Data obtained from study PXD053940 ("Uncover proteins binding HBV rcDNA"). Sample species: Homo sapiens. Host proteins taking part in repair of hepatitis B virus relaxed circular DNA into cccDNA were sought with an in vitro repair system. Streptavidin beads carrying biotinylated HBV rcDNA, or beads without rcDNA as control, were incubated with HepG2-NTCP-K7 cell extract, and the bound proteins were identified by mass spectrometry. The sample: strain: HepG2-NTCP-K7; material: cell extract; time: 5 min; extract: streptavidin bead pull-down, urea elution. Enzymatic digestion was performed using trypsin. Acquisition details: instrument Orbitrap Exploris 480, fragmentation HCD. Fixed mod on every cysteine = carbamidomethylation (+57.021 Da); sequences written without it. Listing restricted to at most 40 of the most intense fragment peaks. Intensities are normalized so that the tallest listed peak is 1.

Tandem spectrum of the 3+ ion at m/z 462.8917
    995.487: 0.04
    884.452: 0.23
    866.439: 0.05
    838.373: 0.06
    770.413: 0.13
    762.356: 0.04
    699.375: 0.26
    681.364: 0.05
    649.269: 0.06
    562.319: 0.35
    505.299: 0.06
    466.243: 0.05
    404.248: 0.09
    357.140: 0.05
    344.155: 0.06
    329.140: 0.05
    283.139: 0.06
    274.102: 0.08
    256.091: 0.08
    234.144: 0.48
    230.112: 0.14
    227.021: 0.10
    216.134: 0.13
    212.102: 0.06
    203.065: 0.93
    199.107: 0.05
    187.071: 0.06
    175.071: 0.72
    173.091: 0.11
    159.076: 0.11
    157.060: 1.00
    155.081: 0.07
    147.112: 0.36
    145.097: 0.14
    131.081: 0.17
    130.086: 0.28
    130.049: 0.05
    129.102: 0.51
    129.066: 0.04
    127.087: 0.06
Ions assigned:
147.112  y1
234.144  y2
404.248  y4
505.299  y5
562.319  y6
699.375  y7
770.413  y8
884.452  y9
203.065  b2
274.102  b3
129.102  y1-H2O
130.086  y1-NH3
216.134  y2-H2O
681.364  y7-H2O
866.439  y9-H2O
995.487  y10-NH3
256.091  b3-H2O
357.140  b4-H2O
175.071  a2
131.081  internal GT-CO
145.097  internal AT-CO
155.081  internal AT-H2O
159.076  internal GT
173.091  internal AT
187.071  internal DA
212.102  internal TQ-H2O
230.112  internal TQ
344.155  internal TQN
Top candidate: SDATQNAHGTGISK
Confidence in the match: firm
PTMs: none
Chemical formula: C55H91N19O23
Monoisotopic mass: 1385.6535 Da
Precursor mass error: -0.2 ppm
Explained intensity: 78%
From protein: Forkhead box protein J3 (FOXJ3, Q9UPW0)
Location: 42-55
Order not fixed by the main ion series: S1-D2, T4-Q5, G11-I12